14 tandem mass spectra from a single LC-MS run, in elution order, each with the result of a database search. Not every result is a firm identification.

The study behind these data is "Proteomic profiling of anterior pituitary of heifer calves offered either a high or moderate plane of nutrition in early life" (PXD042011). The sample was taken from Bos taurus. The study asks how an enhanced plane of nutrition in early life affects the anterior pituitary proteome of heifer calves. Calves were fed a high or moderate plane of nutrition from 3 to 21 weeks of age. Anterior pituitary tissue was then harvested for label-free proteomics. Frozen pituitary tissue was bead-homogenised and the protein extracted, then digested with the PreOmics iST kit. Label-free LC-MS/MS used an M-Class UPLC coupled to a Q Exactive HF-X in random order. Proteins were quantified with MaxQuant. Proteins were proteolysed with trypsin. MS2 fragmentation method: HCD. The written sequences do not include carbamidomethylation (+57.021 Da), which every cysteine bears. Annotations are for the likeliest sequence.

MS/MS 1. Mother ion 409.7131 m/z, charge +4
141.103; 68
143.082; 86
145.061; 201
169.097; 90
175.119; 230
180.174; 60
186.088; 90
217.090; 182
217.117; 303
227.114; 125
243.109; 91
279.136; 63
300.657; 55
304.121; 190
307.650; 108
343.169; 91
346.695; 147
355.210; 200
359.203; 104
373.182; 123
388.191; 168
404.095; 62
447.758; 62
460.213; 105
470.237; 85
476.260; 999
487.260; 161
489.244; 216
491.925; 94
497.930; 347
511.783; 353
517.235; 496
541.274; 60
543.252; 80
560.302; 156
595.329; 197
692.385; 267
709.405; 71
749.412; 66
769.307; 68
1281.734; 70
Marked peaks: 175.12 [y1], 359.20 [y3], 709.41 [y6], 355.21 [y6^2+], 447.76 [y8^2+], 476.26 [y9^2+], 511.78 [y10^2+], 560.30 [y11^2+], 497.93 [y14^3+], 145.06 [b2], 388.19 [b4], 517.24 [b5], 307.65 [b6^2+], 343.17 [b7^2+], 595.33 [y5-NH3], 692.39 [y6-NH3], 346.70 [y6-NH3^2+], 186.09 [b4-NH3^2+], 489.24 [a5], 141.10 [internal PA-CO], 169.10 [internal PA], 243.11 [internal GGQ], 373.18 [internal SRE], 460.21 [internal SSRE], 470.24 [internal SREP]
Suggested sequence: GSSREPAGGQPPRPSR (prob. 99%)
Mass error: -0.3 ppm; Species: Bos taurus

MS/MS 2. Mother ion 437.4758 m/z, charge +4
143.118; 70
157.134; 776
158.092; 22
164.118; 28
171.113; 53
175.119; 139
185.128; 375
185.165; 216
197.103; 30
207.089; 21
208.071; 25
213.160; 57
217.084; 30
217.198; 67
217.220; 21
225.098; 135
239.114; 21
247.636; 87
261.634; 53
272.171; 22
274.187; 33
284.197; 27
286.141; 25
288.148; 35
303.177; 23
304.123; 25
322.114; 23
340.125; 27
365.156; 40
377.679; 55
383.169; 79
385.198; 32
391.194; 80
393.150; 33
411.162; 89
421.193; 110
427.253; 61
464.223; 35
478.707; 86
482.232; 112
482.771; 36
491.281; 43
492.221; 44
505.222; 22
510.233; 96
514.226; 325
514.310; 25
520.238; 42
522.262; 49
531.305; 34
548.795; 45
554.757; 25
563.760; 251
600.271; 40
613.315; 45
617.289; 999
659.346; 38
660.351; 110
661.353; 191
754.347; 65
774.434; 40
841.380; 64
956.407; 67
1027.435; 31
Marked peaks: 175.12 [y1], 272.17 [y2], 522.26 [y4], 261.63 [y4^2+], 185.13 [b2], 613.32 [b11^2+], 158.09 [y1-NH3], 157.13 [a2]
Suggested sequence: ALDPAFRIEDPYSPR (prob. 90%)
Mass error: +0.2 ppm; Species: Bos taurus

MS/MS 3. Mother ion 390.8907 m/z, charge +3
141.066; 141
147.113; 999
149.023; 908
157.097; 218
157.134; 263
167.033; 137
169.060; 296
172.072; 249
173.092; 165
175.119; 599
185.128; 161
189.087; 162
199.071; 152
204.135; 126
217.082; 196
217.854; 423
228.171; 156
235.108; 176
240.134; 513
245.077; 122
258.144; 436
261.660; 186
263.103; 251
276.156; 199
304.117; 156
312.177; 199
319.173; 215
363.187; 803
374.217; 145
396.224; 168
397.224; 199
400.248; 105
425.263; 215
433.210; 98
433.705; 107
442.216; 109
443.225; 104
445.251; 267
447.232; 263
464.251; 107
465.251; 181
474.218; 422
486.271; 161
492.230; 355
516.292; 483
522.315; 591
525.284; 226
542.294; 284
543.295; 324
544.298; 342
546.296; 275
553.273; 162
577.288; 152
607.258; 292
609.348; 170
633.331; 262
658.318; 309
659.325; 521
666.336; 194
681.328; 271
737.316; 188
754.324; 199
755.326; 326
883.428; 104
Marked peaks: 175.12 [y1], 374.22 [y3], 445.25 [y4], 516.29 [y5], 486.27 [y9^2+], 443.23 [b4], 542.29 [b5]
Suggested sequence: KAQDVLAAQAR (prob. 90%)
Mass error: -1.2 ppm; Species: Bos taurus

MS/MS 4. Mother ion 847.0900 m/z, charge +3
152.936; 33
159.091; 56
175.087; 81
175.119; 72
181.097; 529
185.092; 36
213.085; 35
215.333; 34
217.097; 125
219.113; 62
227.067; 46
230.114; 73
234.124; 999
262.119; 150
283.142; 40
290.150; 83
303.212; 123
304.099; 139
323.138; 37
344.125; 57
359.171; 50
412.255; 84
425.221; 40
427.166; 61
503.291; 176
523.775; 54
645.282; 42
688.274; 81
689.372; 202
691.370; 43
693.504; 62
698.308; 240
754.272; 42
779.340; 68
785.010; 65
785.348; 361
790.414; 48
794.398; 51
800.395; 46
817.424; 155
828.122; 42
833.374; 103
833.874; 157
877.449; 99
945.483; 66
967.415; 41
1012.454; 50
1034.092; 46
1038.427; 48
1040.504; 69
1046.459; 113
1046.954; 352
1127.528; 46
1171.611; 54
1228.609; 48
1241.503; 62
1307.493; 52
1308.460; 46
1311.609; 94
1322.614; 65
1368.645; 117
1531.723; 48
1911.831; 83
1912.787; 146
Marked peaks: 175.12 [y1], 689.37 [y5], 790.41 [y6], 877.45 [y7], 1040.50 [y8], 1127.53 [y9], 1311.61 [y11], 1368.65 [y12], 1531.72 [y13], 412.26 [b4], 1171.61 [b11], 1228.61 [b12], 691.37 [b7-NH3], 159.09 [Imm-W]
Suggested sequence: KPSVPAQTQAYGPSSYSTQTWVR (prob. 90%)
Mass error: -0.8 ppm; Species: Bos taurus

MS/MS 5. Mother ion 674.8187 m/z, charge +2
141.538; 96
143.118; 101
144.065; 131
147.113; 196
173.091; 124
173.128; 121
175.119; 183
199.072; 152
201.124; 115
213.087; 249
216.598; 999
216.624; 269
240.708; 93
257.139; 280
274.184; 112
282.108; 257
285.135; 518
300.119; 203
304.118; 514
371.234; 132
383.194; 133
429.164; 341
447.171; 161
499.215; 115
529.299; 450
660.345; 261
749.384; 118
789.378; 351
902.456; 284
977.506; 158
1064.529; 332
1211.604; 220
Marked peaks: 147.11 [y1], 529.30 [y5], 660.35 [y6], 789.38 [y7], 902.46 [y8], 144.07 [b1], 447.17 [b4], 213.09 [b2-H2O], 300.12 [b3-H2O], 429.16 [b4-H2O], 383.19 [internal PGEV]
Suggested sequence: (+42.01)-TSSEIEMPGEVK (prob. 99%)
Mass error: +0.0 ppm; Species: Bos taurus

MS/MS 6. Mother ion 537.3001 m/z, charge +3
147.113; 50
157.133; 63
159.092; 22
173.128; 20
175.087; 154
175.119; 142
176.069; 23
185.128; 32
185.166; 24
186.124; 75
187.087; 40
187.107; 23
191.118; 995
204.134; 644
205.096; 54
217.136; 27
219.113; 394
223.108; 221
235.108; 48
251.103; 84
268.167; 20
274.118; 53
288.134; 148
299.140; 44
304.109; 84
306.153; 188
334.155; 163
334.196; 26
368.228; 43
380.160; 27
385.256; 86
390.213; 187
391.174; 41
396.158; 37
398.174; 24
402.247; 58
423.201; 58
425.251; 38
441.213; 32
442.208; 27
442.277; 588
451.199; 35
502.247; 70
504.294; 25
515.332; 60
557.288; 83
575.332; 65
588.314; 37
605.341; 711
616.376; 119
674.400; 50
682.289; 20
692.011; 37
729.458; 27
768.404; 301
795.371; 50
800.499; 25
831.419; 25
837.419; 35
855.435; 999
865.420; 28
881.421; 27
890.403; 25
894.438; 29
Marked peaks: 175.12 [y1], 402.25 [y3], 515.33 [y4], 616.38 [y5], 729.46 [y6], 800.50 [y7], 268.17 [b3], 881.42 [b8], 441.21 [b8^2+]
Suggested sequence: GPLREPCALTLVQR (prob. 90%)
Mass error: +0.9 ppm; Species: Bos taurus

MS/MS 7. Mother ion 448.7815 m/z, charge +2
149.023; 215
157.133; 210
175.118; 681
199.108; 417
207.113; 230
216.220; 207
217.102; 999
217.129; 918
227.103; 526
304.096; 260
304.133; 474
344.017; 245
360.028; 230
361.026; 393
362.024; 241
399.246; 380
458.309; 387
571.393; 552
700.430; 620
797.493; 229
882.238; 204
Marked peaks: 175.12 [y1], 458.31 [y4], 571.39 [y5], 700.43 [y6], 797.49 [y7], 399.25 [y7^2+]
Suggested sequence: VPELALVR (prob. 99%)
Mass error: -0.7 ppm

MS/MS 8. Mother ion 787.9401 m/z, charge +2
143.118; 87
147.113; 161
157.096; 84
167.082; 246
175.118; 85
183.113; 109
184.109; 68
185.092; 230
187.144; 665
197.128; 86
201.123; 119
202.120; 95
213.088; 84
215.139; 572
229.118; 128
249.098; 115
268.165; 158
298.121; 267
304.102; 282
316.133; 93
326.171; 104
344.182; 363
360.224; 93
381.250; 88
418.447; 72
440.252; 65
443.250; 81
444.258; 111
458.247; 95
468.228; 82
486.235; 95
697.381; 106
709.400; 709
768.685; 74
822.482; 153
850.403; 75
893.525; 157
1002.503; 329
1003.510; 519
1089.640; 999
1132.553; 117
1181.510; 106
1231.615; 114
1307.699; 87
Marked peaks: 175.12 [y1], 709.40 [y7], 822.48 [y8], 893.53 [y9], 1089.64 [y11], 1307.70 [y13], 268.17 [b3], 486.24 [b5], 468.23 [b5-H2O], 143.12 [a2], 298.12 [internal PSM-H2O], 316.13 [internal PSM], 381.25 [internal PVAL]
Suggested sequence: VAPSMPVALPATPAPR (prob. 90%)
Mass error: +0.4 ppm; Species: Bos taurus

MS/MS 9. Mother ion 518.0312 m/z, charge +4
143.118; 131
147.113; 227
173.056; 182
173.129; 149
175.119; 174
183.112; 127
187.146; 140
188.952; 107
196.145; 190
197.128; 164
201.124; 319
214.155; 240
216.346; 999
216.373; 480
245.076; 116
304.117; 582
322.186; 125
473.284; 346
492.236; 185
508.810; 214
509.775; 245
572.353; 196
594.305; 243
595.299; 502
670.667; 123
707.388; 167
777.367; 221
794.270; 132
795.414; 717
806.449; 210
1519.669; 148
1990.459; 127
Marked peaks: 147.11 [y1], 492.24 [y4], 777.37 [y7], 473.28 [b8^2+], 508.81 [b9^2+], 197.13 [b2-H2O], 187.15 [a2]
Suggested sequence: TLRHPNILAYIDGLETDK (prob. 90%)
Mass error: +0.2 ppm; Species: Bos taurus

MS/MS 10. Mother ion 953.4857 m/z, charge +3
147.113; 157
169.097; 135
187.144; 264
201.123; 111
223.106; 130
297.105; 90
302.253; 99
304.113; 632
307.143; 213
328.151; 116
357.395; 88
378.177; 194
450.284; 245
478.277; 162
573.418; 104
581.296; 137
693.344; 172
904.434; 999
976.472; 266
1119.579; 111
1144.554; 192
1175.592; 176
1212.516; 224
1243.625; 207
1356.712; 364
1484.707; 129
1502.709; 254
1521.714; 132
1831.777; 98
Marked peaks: 147.11 [y1], 904.43 [y9], 1175.59 [y12], 1502.71 [y15], 976.47 [b8], 1144.55 [b10], 1243.63 [b11], 1356.71 [b12], 1484.71 [y15-H2O], 169.10 [internal PA], 328.15 [internal PTE]
Suggested sequence: EREYLGDLPAVLPTEGTLPATSNEASK (prob. 90%)
Mass error: +0.3 ppm; Species: Bos taurus

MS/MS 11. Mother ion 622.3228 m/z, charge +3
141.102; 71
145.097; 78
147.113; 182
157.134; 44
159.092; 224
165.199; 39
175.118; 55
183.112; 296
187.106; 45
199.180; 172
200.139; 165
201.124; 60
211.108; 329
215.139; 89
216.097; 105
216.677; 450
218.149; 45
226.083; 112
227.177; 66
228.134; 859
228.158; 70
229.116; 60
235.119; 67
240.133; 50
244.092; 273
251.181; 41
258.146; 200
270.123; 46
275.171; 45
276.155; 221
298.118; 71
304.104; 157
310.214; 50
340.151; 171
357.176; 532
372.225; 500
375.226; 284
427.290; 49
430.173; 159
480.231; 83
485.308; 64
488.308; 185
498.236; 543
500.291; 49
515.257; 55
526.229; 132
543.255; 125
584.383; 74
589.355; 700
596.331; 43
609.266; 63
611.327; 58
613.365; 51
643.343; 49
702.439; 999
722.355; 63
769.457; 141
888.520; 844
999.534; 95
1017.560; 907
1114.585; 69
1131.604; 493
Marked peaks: 147.11 [y1], 218.15 [y2], 275.17 [y3], 372.23 [y4], 485.31 [y5], 584.38 [y6], 769.46 [y8], 227.18 [b2], 200.14 [y2-H2O], 201.12 [y2-NH3], 258.15 [y3-NH3], 199.18 [a2]
Suggested sequence: LLEGM(+15.99)EM(+15.99)IFGQVIPGAK (prob. 90%)
Mass error: -0.5 ppm

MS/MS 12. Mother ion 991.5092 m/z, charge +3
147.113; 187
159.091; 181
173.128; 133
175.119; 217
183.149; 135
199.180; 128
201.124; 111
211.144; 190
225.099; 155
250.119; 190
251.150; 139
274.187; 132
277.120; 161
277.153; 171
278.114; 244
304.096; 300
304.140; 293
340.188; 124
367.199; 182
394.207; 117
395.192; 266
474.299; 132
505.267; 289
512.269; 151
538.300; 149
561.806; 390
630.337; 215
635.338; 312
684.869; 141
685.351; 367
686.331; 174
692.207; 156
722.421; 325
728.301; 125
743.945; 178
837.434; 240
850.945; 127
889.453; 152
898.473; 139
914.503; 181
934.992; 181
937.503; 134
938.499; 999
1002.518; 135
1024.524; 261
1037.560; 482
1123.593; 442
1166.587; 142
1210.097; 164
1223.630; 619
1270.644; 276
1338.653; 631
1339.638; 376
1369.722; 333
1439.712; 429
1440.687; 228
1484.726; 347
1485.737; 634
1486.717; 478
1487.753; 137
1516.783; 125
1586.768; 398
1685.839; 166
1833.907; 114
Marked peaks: 175.12 [y1], 274.19 [y2], 474.30 [y4], 722.42 [y6], 837.43 [y7], 938.50 [y8], 1037.56 [y9], 1166.59 [y10], 1223.63 [y11], 1338.65 [y12], 1439.71 [y13], 1586.77 [y14], 1685.84 [y15], 394.21 [b4-H2O], 395.19 [b4-NH3], 685.35 [b7-H2O], 686.33 [b7-NH3], 1024.52 [b10-NH3], 512.27 [b10-H2O^2+], 1123.59 [b11-NH3], 561.81 [b11-H2O^2+], 1270.64 [b12-NH3], 635.34 [b12-H2O^2+], 1369.72 [b13-NH3], 684.87 [b13-H2O^2+], 1516.78 [b14-NH3], 173.13 [internal VT-CO], 183.15 [internal PL-CO], 201.12 [internal VT], 211.14 [internal PL], 630.34 [internal PGHPLQ]
Suggested sequence: QPSVPGHPLQVFVFTDGEVTDTFTVVR (prob. 99%)
Mass error: -0.7 ppm

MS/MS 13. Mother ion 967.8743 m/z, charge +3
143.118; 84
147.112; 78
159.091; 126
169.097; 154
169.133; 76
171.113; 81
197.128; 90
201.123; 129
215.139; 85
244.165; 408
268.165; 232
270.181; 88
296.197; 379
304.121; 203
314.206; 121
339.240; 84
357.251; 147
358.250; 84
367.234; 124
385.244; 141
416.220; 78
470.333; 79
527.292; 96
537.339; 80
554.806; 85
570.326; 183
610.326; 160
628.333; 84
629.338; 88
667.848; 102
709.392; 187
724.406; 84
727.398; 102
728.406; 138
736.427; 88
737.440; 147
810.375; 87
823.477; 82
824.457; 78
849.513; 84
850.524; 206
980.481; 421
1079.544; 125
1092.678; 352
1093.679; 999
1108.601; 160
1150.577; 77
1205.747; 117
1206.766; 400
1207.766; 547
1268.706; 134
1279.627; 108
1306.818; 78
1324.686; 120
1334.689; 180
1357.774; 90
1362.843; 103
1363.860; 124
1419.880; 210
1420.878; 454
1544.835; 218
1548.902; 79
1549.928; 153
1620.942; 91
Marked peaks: 147.11 [y1], 1108.60 [y10], 554.81 [y10^2+], 1334.69 [y12], 667.85 [y12^2+], 1544.84 [y14], 169.10 [b2], 268.17 [b3], 367.23 [b4], 537.34 [b6], 1357.77 [b14], 610.33 [y11-H2O^2+], 1549.93 [b16-H2O], 339.24 [a4]
Suggested sequence: APVVGILVLDGHSVPLPEPLEVAHDLSK (prob. 90%)
Mass error: -0.0 ppm; Species: Bos taurus

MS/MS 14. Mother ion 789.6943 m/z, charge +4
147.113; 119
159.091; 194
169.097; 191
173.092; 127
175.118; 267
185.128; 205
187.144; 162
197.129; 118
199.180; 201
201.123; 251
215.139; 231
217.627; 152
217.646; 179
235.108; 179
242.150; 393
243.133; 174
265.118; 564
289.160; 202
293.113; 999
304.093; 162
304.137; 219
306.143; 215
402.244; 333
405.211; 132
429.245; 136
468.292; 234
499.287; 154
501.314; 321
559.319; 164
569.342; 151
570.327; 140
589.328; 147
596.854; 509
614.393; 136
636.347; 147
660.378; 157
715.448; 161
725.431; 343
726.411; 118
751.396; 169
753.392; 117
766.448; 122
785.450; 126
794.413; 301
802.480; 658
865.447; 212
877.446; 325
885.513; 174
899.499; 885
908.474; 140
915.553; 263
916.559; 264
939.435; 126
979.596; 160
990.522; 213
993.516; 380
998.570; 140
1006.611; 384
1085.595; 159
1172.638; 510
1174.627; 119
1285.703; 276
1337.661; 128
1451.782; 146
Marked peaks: 175.12 [y1], 468.29 [y4], 569.34 [y5], 725.43 [y7], 1006.61 [y10], 596.85 [y12^2+], 499.29 [b6]
Suggested sequence: VVGGSVPLESSVLVSIEPVDSVPALGVTPPVR (prob. 60%); alternatively other (prob. 40%)
Probable second peptide in the scan: KPLVIIAEDVDGEALSTLVLNR, charge 3, m/z 789.12; its peaks: 289.16 [y2], 402.24 [y3], 501.31 [y4], 715.45 [y6], 802.48 [y7]